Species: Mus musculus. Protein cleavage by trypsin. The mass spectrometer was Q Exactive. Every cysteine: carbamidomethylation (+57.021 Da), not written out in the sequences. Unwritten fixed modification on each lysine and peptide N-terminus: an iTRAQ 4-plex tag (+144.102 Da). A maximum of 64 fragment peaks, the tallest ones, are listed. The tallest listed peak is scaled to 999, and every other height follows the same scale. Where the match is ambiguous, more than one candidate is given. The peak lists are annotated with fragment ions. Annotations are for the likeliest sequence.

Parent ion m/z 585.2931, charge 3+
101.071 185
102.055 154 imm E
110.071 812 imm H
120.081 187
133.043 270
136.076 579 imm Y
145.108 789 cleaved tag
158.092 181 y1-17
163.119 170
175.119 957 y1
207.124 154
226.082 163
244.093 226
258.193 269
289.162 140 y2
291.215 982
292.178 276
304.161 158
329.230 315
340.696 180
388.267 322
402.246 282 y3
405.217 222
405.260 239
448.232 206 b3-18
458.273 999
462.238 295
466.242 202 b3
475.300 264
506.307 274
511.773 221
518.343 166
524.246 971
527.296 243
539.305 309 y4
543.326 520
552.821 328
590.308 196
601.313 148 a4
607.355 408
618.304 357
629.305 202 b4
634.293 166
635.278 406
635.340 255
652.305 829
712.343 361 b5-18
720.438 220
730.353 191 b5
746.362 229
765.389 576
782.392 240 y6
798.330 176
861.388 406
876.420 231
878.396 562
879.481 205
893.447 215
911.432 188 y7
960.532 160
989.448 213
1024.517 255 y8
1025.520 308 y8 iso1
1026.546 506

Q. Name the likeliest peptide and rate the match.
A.
  YGTYTLENEHLNR	99%

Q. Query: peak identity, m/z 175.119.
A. You are looking at y1 at m/z 175.119, which corresponds to the last residue (R), charge 1+.

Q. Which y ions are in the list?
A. y1, y2, y3, y4, y6, y7 and y8.

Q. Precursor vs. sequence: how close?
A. Calculation gives m/z 585.2924, hence an error of +1.2 ppm.

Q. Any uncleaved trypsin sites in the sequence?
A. Count: 0.